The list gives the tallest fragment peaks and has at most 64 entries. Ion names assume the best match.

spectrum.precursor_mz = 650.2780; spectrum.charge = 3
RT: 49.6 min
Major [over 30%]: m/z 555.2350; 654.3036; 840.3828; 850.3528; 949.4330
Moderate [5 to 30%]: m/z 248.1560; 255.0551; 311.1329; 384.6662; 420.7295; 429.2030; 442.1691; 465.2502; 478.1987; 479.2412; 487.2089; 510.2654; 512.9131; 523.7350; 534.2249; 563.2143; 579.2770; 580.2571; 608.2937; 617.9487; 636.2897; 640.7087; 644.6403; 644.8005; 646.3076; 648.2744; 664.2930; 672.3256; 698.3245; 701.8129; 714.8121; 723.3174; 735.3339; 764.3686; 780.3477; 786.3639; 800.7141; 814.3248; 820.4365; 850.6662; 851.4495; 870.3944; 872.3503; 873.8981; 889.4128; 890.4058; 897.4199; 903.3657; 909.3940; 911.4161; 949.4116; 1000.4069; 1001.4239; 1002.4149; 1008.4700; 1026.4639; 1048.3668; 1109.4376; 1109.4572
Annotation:
248.1560 y2 +TK
664.2930 y5 +DWD
735.3339 y6 +A
850.3528 y7 +D
949.4330 y8 +V
1109.4572 y9 +C[Carbamidomethyl]
648.2744 y10++ +W
909.3940 y16++
555.2350 b6
654.3036 b7 +V
840.3828 b8 +W
1000.4069 b9 +C[Carbamidomethyl]
636.2897 b7-H2O
Plausible peptides:
#1 MGHTGAVWC[Carbamidomethyl]VDADWDTK (99%)
Elemental formula: C84H121N23O27S2
Calculated monoisotopic mass: 1947.8244 Da
Matched intensity: 48%
Bond coverage: 9 of 16
Protein: Eukaryotic translation initiation factor 3 subunit I (EIF3I, Q13347)
Protein positions: 49-65
Organism: Homo sapiens
Neutral mass: 1947.812 Da
Peptide ends: one end was not made by the enzyme
Stretches of unproven order: G2-A6, D13-D15, T16-K17

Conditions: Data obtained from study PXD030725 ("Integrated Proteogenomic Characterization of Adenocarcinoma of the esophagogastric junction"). Source organism: Homo sapiens. Sample details: material: esophagogastric junction tissue. Proteolysis was carried out with trypsin. MS/MS acquired on autoflex.